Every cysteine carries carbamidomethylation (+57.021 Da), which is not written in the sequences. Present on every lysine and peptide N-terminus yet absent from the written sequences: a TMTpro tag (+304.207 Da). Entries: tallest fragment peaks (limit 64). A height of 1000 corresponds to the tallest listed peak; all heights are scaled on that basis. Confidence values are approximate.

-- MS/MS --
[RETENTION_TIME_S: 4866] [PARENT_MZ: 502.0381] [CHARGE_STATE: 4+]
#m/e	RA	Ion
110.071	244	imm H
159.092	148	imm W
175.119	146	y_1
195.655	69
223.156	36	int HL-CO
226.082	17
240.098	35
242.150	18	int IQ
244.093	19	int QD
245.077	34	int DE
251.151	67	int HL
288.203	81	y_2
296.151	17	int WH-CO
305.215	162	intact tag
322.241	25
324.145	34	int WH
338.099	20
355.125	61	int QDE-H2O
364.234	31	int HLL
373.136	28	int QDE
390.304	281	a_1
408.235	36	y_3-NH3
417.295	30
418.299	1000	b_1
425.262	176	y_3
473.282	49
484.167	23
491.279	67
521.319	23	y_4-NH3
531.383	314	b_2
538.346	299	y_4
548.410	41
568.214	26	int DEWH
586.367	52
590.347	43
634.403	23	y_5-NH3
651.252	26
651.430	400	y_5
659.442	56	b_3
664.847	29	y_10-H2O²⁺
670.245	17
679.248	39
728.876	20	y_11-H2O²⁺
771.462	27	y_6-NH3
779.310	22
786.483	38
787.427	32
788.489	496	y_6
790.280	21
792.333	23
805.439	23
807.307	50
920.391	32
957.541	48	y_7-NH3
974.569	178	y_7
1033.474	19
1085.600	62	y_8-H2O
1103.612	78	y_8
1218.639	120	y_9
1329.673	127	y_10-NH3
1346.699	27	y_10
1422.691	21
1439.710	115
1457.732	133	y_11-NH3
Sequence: IIQQDEWHLLHLR
Posterior probability: 99%
Could also be: n/a
Chemical formula: C86[13C]7H146N24[15N]2O23
Theoretical neutral mass: 2004.1230 Da
Precursor mass error: +0.2 ppm
Matched intensity: 84%
Cleavages seen: 12 of 12
Neutral mass: 2004.123 Da
Order not fixed by the main ion series: none

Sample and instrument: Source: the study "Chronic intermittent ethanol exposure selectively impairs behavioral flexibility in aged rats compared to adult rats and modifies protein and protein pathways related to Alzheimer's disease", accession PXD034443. organism=Rattus norvegicus. Enzyme: trypsin. Instrument of acquisition: Q Exactive HF.